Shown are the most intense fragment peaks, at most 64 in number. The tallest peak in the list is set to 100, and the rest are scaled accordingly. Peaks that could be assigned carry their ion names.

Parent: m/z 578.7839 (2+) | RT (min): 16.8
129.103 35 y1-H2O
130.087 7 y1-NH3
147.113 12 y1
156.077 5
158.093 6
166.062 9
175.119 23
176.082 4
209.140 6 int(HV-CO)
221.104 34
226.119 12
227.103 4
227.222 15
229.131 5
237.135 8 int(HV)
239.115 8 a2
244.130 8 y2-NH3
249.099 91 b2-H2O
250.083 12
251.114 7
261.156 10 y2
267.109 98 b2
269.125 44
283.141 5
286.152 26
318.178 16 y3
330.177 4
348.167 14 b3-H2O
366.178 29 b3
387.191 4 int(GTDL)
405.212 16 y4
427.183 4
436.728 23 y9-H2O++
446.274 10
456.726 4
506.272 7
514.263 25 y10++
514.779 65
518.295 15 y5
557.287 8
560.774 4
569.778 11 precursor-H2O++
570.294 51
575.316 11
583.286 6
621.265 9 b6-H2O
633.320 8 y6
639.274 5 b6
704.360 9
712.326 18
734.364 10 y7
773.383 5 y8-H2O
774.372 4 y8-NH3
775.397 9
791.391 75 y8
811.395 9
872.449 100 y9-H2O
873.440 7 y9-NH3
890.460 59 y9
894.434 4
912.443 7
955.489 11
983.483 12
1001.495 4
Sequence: EHVGTDLSGNK 0.99
Elemental formula: C47H77N15O19
Calculated mass: 1155.5520 Da
Mass error: +1.1 ppm
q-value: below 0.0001
Organism: Danio rerio
Precursor neutral mass: 1155.553 Da
Residues the ladder does not order: none
Further peaks fit a co-eluting peptide: ERPAEEVTAR/2 at m/z 579.30, with y1 175.12, b2 286.15, y4 446.27, y5 575.32, b5 583.29, y6 704.36, b6 712.33, y7 775.40, b7 811.40, b8 912.44, b9 983.48

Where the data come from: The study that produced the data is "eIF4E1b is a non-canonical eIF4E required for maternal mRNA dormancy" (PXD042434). Sample from Danio rerio. Proteolysis was carried out with trypsin. Acquired with HCD fragmentation.